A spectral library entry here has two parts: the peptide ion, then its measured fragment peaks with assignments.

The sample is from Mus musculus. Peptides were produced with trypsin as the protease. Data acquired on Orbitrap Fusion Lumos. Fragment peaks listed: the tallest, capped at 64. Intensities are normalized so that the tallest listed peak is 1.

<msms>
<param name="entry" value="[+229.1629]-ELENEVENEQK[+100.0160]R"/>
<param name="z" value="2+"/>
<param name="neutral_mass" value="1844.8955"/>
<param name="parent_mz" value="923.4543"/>
<peak_mz>158.092 175.119 178.325 184.096 230.170 244.092 331.218 359.213 373.135 386.203 403.230 431.272 444.301 472.296 514.262 531.288 573.344 601.339 660.331 674.358 687.386 715.382 757.347 774.373 803.399 816.429 844.424 864.440 864.933 865.906 873.446 902.465 903.416 914.448 914.941 915.497 943.492 1002.483 1044.542 1072.534 1131.525 1145.552 1186.576 1228.541 1245.568 1274.596 1287.624 1315.619 1374.610 1387.678 1443.677 1460.706 1487.694 1516.721 1587.758 1588.756 1590.768 1616.736 1670.750 1671.761 1673.760 1687.771 1688.772 1690.783</peak_mz>
<I>0.03 0.20 0.05 0.10 0.25 0.04 0.16 0.34 0.03 0.06 0.03 0.04 0.04 0.14 0.03 0.09 0.04 0.19 0.02 0.05 0.02 0.12 0.03 0.13 0.02 0.08 0.31 0.03 0.09 0.02 1.00 0.03 0.06 0.14 0.21 0.03 0.17 0.12 0.03 0.17 0.05 0.06 0.08 0.03 0.14 0.04 0.04 0.11 0.12 0.06 0.07 0.04 0.16 0.02 0.03 0.07 0.05 0.05 0.04 0.04 0.03 0.09 0.18 0.18</I>
<ion>"y1-NH3" "y1" "" "" "tag ion" "internal EN" "a1" "b1" "internal ENE" "y2-NH3" "y2" "" "a2" "b2" "y3-NH3" "y3" "a3" "b3" "y4" "" "a4" "b4" "y5-NH3" "y5" "" "a5" "b5" "" "" "" "" "" "y6" "precursor-H2O(2+)" "precursor-NH3(2+)" "a6" "b6" "y7" "a7" "b7" "y8" "" "b8" "y9-NH3" "y9" "" "a9" "b9" "y10" "" "b10" "" "y11" "" "" "" "" "" "" "" "" "" "" ""</ion>
</msms>
Assignment confidence: strong

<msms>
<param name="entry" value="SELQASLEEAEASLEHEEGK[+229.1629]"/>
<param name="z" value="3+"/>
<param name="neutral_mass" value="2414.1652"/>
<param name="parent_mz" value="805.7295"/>
<peak_mz>101.071 110.071 173.128 178.322 189.087 200.103 201.087 201.123 217.082 225.123 230.170 242.150 243.134 254.150 259.092 267.109 270.108 312.119 312.155 313.187 330.130 330.166 347.193 355.198 376.276 383.192 401.203 414.724 433.297 458.224 512.235 529.262 562.340 579.304 614.822 641.278 673.372 679.344 691.382 714.862 770.880 779.383 779.885 828.441 834.899 835.401 843.904 844.406 900.447 900.948 935.457 939.473 943.962 944.464 957.483 970.976 979.481 979.982 1035.001 1070.567 1157.599 1228.636 1357.678 1428.716</peak_mz>
<I>0.09 0.08 0.12 0.14 0.44 0.11 0.12 0.14 1.00 0.12 0.15 0.45 0.14 0.12 0.10 0.08 0.09 0.11 0.10 0.09 0.13 0.35 0.09 0.08 0.11 0.12 0.08 0.20 0.46 0.08 0.16 0.10 0.52 0.15 0.21 0.08 0.10 0.10 0.63 0.23 0.09 0.20 0.22 0.80 0.10 0.12 0.25 0.29 0.15 0.19 0.07 0.12 0.21 0.40 0.44 0.08 0.19 0.37 0.09 0.23 0.36 0.30 0.15 0.13</I>
<ion>"immonium Q" "immonium H" "internal SL-CO" "" "a2" "internal QA" "internal EA" "internal SL" "b2" "internal EL-H2O" "tag ion" "internal LQ" "internal EL" "" "internal EE" "internal EH" "" "internal EEA-H2O" "b3-H2O" "internal LQA" "internal EEA" "b3" "" "" "y1" "" "internal ASLE" "y5(2+)" "y2" "b4" "b5-NH3" "b5" "y3" "y8(2+)" "y9(2+)" "" "y4-H2O" "y10(2+)" "y4" "y11(2+)" "" "y12(2+)" "y12(2+) M+1" "y5" "y13-H2O(2+)" "y13-H2O(2+) M+1" "y13(2+)" "y13(2+) M+1" "y14(2+)" "y14(2+) M+1" "y15-NH3(2+)" "y6-H2O" "y15(2+)" "y15(2+) M+1" "y6" "y16-NH3(2+)" "y16(2+)" "y16(2+) M+1" "y17-NH3(2+)" "y7" "y8" "y9" "y10" "y11"</ion>
</msms>
Assignment confidence: very strong

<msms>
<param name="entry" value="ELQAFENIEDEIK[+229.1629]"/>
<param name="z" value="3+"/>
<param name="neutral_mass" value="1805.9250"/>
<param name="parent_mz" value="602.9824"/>
<peak_mz>101.071 102.055 120.081 178.322 181.060 191.117 197.128 199.071 200.102 200.139 215.139 217.081 219.112 225.123 226.082 227.066 228.134 230.170 242.150 243.134 244.092 245.076 245.183 277.118 294.145 312.155 341.182 347.171 348.155 353.182 356.108 357.177 358.161 371.192 374.119 375.272 376.275 391.161 424.219 442.229 459.187 462.197 476.213 489.359 561.302 571.286 573.229 575.282 589.297 600.391 618.402 686.313 700.329 715.418 718.340 733.429 776.353 815.358 832.383 844.460 862.470 927.456 945.465 975.553</peak_mz>
<I>0.05 0.11 0.09 0.07 0.02 0.03 0.09 0.03 0.02 0.05 0.11 0.04 0.04 0.06 0.03 0.06 0.02 0.11 0.03 0.05 0.05 0.09 0.02 0.06 0.03 0.02 0.02 0.02 0.03 0.22 0.03 0.03 0.02 0.08 0.02 0.03 1.00 0.06 0.15 0.07 0.02 0.03 0.03 0.45 0.02 0.05 0.02 0.03 0.07 0.07 0.23 0.03 0.02 0.03 0.06 0.40 0.03 0.03 0.06 0.08 0.22 0.04 0.04 0.03</I>
<ion>"immonium Q" "a1" "immonium F" "" "" "internal AF-CO" "" "" "internal QA" "internal NI-CO" "a2" "internal ED-CO" "internal AF" "b2-H2O" "internal EN-H2O" "internal ED-H2O" "internal NI" "tag ion" "internal LQ" "b2" "internal EN" "internal ED" "y2(2+)" "internal FE" "" "" "" "internal QAF" "internal AFE" "b3-H2O" "internal EDE-H2O" "internal ENI" "internal IED" "b3" "internal EDE" "" "y1" "internal FEN" "b4-H2O" "b4" "" "internal AFEN" "internal QAFE" "y2" "a5" "b5-H2O" "" "" "b5" "y3-H2O" "y3" "" "b6-H2O" "y4-H2O" "b6" "y4" "" "b7-NH3" "b7" "y5-H2O" "y5" "b8-H2O" "b8" "y6"</ion>
</msms>
Assignment confidence: very strong